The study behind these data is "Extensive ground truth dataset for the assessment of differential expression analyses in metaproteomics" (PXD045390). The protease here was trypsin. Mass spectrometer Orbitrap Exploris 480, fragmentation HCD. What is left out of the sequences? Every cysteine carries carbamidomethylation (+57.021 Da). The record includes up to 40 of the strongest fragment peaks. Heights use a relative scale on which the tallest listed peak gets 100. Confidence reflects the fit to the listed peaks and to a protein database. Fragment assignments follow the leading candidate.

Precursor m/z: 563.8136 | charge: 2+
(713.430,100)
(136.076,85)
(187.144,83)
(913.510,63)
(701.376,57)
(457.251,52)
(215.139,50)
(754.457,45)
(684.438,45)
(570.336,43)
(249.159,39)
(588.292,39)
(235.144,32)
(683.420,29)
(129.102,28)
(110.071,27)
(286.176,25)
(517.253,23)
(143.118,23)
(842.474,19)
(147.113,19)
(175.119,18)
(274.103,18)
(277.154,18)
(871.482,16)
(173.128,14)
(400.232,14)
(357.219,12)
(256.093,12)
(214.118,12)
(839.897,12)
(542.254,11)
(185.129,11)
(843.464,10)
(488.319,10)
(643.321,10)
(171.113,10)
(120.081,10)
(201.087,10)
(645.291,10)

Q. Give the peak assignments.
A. 175.119 y1, 256.093 b3-H2O, 274.103 b3, 400.232 y4, 457.251 y5, 570.336 y6, 683.420 y7, 754.457 y8

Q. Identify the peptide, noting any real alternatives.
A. GDTVAIIGPAGR
Estimated confidence: 0.99
Also possible: nothing close
Looks chimeric with: TLAEPAIASVR [z=2] - 215.139 b2, 286.176 b3, 713.430 y7, 842.474 y8, 913.510 y9